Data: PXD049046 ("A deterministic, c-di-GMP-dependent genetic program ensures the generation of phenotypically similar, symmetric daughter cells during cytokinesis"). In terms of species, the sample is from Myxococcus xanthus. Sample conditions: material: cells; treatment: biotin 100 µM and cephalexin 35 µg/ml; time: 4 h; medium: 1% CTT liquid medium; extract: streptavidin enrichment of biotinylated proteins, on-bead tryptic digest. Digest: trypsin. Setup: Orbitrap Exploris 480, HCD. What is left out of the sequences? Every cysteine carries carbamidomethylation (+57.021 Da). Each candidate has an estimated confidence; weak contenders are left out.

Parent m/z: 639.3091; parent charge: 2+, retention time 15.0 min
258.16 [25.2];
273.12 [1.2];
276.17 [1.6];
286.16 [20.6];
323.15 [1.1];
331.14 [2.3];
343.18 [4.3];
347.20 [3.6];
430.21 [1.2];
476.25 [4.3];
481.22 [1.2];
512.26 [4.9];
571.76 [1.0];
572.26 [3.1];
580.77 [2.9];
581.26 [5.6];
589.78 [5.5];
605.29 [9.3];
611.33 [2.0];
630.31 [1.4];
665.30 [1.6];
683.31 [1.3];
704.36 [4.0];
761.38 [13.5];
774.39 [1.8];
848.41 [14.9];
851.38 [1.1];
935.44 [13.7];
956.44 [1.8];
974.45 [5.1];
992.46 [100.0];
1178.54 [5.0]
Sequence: VWGSSGVEEATR
Match probability: 99%
Formula: C54H84N16O20
Calculated monoisotopic mass: 1276.6048 Da
Mass error: -0.9 ppm
Bond coverage: 10 of 11
Species: Myxococcus xanthus
Neutral mass: 1276.604 Da
Peak identities: 258.16 -> a2, 276.17 -> y2, 286.16 -> b2, 331.14 -> internal-WGS, 343.18 -> b3, 347.20 -> y3, 430.21 -> b4, 476.25 -> y4, 580.77 -> y11-H2O++, 581.26 -> y11-NH3++, 589.78 -> y11++, 605.29 -> y5, 630.31 -> precursor-H2O++, 704.36 -> y6, 761.38 -> y7, 848.41 -> y8, 935.44 -> y9, 974.45 -> y10-H2O, 992.46 -> y10, 1178.54 -> y11